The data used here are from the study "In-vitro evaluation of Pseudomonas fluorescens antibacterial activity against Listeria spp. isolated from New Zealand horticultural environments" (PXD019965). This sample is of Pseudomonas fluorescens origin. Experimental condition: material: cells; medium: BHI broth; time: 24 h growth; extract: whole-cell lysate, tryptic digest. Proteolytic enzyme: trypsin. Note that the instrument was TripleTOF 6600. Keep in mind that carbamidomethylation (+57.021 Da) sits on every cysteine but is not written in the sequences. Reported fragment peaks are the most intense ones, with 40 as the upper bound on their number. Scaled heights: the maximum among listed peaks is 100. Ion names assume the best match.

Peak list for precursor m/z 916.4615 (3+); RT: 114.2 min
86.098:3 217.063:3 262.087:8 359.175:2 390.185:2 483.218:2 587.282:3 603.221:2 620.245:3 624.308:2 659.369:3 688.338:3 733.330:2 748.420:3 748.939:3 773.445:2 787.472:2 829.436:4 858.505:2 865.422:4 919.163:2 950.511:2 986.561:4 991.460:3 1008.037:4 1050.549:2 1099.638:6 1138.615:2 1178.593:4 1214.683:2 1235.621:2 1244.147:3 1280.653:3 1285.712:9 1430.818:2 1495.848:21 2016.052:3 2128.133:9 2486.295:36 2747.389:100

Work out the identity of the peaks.
659.369 y5, 787.472 y6, 858.505 y7, 986.561 y8, 1099.638 y9, 1214.683 y10, 1285.712 y11, 1495.848 y13, 748.420 y13²⁺, 950.511 y16²⁺, 1008.037 y17²⁺, 2128.133 y18, 2486.295 y21, 829.436 y21³⁺, 262.087 b2, 620.245 b5, 733.330 b6, 603.221 b5-NH3, 2747.389 prec, 587.282 int(PNFLD), 86.098 immonium L/I

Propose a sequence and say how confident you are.
M(ox)NPNFLDFEQPIADLQAKIEELR
Assignment confidence: firm